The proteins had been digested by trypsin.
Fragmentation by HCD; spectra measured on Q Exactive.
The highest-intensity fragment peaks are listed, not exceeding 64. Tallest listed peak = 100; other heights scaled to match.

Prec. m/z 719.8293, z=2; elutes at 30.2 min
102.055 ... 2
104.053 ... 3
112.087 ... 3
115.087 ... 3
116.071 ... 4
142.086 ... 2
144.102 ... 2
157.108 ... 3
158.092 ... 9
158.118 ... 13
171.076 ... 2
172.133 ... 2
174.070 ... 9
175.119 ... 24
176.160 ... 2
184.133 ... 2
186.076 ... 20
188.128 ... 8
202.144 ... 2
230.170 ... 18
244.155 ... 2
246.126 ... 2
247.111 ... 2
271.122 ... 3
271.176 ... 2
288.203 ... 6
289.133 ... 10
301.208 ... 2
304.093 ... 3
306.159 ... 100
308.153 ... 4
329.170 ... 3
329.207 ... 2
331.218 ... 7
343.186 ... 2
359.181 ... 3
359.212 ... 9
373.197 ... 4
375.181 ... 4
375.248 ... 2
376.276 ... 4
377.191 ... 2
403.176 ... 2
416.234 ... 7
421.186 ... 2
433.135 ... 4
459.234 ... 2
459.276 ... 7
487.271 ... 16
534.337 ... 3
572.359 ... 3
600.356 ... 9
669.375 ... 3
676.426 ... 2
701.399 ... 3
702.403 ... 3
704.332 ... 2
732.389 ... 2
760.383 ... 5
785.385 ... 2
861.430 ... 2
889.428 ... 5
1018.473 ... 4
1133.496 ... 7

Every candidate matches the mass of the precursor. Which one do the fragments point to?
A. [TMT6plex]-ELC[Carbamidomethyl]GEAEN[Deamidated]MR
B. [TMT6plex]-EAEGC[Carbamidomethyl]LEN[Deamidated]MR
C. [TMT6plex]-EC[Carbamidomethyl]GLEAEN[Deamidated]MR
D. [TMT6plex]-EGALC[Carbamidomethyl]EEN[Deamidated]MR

[TMT6plex]-EGALC[Carbamidomethyl]EEN[Deamidated]MR, listed as D.

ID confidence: confident
Peak labels: 175.119 y1 +R, 306.159 y2 +M, 421.186 y3 +N[Deamidated], 359.212 b1 +[TMT6plex]-E, 416.234 b2 +G, 487.271 b3 +A, 600.356 b4 +L, 760.383 b5 +C[Carbamidomethyl], 889.428 b6 +E, 1018.473 b7 +E, 1133.496 b8 +N[Deamidated], 157.108 y1-H2O, 158.092 y1-NH3, 289.133 y2-NH3, 403.176 y3-H2O, 331.218 a1, 459.276 a3, 572.359 a4, 732.389 a5, 861.430 a6, 102.055 E immonium, 104.053 M immonium, 112.087 R-NH3 immonium, 230.170 whole tag